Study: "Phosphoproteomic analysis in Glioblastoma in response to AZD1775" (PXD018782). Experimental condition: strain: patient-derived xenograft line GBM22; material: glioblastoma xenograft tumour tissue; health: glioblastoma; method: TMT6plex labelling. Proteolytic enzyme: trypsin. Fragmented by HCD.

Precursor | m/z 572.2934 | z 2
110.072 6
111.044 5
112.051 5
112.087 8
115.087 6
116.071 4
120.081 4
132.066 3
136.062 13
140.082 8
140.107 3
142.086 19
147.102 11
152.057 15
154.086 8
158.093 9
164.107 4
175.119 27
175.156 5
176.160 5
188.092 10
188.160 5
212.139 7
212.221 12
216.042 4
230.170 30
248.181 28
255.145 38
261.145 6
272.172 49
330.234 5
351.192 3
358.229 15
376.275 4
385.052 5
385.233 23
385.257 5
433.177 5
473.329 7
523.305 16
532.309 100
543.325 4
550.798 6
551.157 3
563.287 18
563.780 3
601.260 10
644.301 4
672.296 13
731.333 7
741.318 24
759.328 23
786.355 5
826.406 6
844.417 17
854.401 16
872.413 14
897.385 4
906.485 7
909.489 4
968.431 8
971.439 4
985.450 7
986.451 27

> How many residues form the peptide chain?
7 amino acid residues.

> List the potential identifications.
[+229.1629]-QY[+79.9663]ASLPR, 99%

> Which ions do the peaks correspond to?
y1 175.119
y2 272.172
y3 385.257
y5 543.325
y6 786.355
b1 358.229
b2 601.260
b3 672.296
b4 759.328
b5 872.413
y1-17 158.093
y2-17 255.145
b4-18 741.318
b5-18 854.401
a1 330.234
a3 644.301
a4 731.333
a5 844.417
precursor-98^2+ 523.305
precursor-18^2+ 563.287
precursor-17^2+ 563.780
imm. R-17 112.087
imm. Y(ph) 216.042
cleaved tag 230.170

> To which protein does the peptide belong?
Partitioning defective 3 homolog B (PARD3B, Q8TEW8), residues 1081 to 1087.